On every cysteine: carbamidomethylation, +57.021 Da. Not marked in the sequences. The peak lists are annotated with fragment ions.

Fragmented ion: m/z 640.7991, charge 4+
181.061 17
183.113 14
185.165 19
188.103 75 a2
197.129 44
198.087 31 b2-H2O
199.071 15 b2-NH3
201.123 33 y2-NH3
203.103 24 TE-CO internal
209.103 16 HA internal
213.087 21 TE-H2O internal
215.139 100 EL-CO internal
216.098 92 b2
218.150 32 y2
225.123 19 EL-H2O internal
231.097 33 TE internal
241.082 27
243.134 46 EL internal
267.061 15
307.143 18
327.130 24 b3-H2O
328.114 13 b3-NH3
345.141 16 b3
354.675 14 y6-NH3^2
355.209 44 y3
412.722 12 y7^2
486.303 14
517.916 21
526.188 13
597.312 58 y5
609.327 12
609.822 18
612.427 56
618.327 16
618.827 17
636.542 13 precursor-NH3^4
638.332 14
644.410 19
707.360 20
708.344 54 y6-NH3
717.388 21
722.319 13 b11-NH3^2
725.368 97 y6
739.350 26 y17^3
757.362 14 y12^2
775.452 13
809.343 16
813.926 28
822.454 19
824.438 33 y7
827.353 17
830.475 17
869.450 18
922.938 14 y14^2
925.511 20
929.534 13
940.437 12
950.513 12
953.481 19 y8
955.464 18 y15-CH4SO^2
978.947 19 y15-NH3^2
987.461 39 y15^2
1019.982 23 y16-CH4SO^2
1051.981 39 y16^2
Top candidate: NTELEEW(+31.99)LRQEM(+15.99)EVQNQHAK (very likely, 85%) or another sequence or form (long shot, 15%)
Precursor mass error: +0.5 ppm
Bond coverage: 12 of 19
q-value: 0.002
Source protein: Nibrin (NBN, O60934)
Protein positions: 716-735
Species: Homo sapiens
Stretches of unproven order: N1-T2, W7-L8, R9-M12, N16-Q17, A19-K20

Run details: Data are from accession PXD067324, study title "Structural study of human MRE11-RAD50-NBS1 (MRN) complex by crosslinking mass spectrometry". The sample was taken from Homo sapiens. Sample details: material: purified recombinant MRN complex with ATM and DNA; strain: Expi293F (expression host); treatment: BS3 crosslinking with 80 bp dsDNA, ATP and ATM; extract: in-gel trypsin digest. The peptides come from proteins digested with trypsin. Measurements were performed with Orbitrap Exploris 480 as the instrument. Fragment peaks have been charge-reduced to 1+ wherever their charge could be determined.